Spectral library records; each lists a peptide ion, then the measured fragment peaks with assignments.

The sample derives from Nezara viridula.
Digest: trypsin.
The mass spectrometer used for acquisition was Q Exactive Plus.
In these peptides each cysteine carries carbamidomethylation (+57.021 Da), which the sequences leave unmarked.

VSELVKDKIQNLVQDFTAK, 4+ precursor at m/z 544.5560
- 159.11:14 (a2)
- 169.10:10 (b2-H2O)
- 187.11:24 (b2)
- 189.09:15 (int(SE-CO))
- 200.14:22 (y2-H2O)
- 217.08:24 (int(SE))
- 218.15:18 (y2)
- 228.13:4 (int(NL))
- 235.11:4
- 243.11:5 (int(QN))
- 244.09:9 (int(QD))
- 274.12:4
- 298.14:20 (b3-H2O)
- 316.15:15 (b3)
- 319.20:26 (y3)
- 330.16:26 (int(SEL))
- 346.14:4
- 346.17:10 (y6-H2O(2+))
- 355.18:4 (y6(2+))
- 401.24:5 (a4)
- 413.56:5
- 429.23:28 (b4)
- 441.59:4
- 447.27:14
- 457.17:9
- 466.27:30 (y4)
- 528.31:5 (b5)
- 570.31:4
- 577.35:9
- 581.29:52 (y5)
- 612.85:4
- 619.34:14 (b11-NH3(2+))
- 619.84:18 (b11-NH3(2+) isotope)
- 620.86:29
- 627.86:24 (b11(2+))
- 658.03:4
- 661.89:4
- 663.70:4 (y17(3+))
- 664.04:9
- 670.40:16
- 675.89:13 (b12-NH3(2+))
- 684.40:11 (b12(2+))
- 684.90:16 (b12(2+) isotope)
- 687.03:16
- 691.34:15 (y6-H2O)
- 692.33:51 (y6-NH3)
- 692.72:35 (y18(3+))
- 693.37:21
- 709.35:100 (y6)
- 719.94:4
- 760.40:4 (y13(2+))
- 806.44:4
- 808.42:37 (y7)
- 817.45:9
- 824.46:12 (y14(2+))
- 840.49:12
- 873.99:4 (y15(2+))
- 874.48:9
- 921.50:4 (y8)
- 922.53:18
- 939.56:21
- 1038.63:5
- 1051.58:4
- 1052.63:4
How sure: 99%

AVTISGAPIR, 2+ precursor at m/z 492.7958
- 70.07:2 (imm. P)
- 72.08:15 (imm. V)
- 74.06:4 (imm. T)
- 86.10:8 (imm. L/I)
- 101.07:2
- 120.08:1
- 143.12:42 (a2)
- 169.13:2
- 171.11:30 (b2)
- 175.12:5 (y1)
- 187.14:40 (int(TI-CO))
- 197.13:2 (int(TI-H2O))
- 201.12:4 (int(VT))
- 215.14:12 (int(TI))
- 227.14:3
- 228.13:2
- 254.15:20 (b3-H2O)
- 272.16:23 (b3)
- 284.16:1 (int(TIS-H2O))
- 302.17:3 (int(TIS))
- 339.24:7
- 341.18:2
- 367.23:7 (b4-H2O)
- 368.23:8 (y3-NH3)
- 385.25:7 (y3)
- 398.74:4 (y8-H2O(2+))
- 448.27:2
- 454.26:1 (b5-H2O)
- 456.29:4 (y4)
- 483.79:2 (parent-H2O(2+))
- 513.31:30 (y5)
- 582.33:2
- 583.32:1 (y6-NH3)
- 600.35:100
- 713.43:23 (y7)
- 770.45:1
- 814.48:32 (y8)
How sure: 99%

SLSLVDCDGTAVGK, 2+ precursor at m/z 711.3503
- 129.10:6 (y1-H2O)
- 130.09:1 (y1-NH3)
- 147.11:5 (y1)
- 155.12:1
- 173.13:100 (a2)
- 185.16:5 (int(LV-CO))
- 186.12:4 (y2-H2O)
- 187.11:2 (y2-NH3)
- 201.12:68 (b2)
- 204.13:41 (y2)
- 213.16:4 (int(LV))
- 215.10:1 (int(VD))
- 255.17:3
- 270.14:44 (b3-H2O)
- 276.06:1 (int(DC))
- 282.18:2 (int(SLV-H2O))
- 288.15:38 (b3)
- 296.20:1
- 300.19:5 (int(SLV))
- 303.20:13 (y3)
- 338.21:3
- 342.20:1
- 351.20:2
- 355.23:11
- 365.22:3
- 369.21:6
- 373.24:5 (a4)
- 374.24:12 (y4)
- 383.23:33 (b4-H2O)
- 387.22:3
- 401.24:12 (b4)
- 415.22:3 (int(SLVD))
- 437.27:1
- 444.21:2
- 454.30:3
- 464.28:1
- 472.31:4 (a5)
- 475.29:3 (y5)
- 482.30:5 (b5-H2O)
- 500.30:4 (b5)
- 505.17:2
- 511.23:5 (y10(2+))
- 532.31:17 (y6)
- 602.19:6
- 620.19:6
- 647.33:9 (y7)
- 701.26:5
- 719.27:9
- 776.29:1
- 789.34:1
- 790.32:1
- 800.32:1
- 807.36:25 (y8)
- 818.33:3
- 904.38:4 (y9-H2O)
- 919.39:1
- 922.39:90 (y9)
- 1003.42:2
- 1018.45:1
- 1021.46:60 (y10)
- 1134.54:17 (y11)
- 1203.56:1 (y12-H2O)
- 1221.29:1
- 1221.58:31 (y12)
How sure: 99%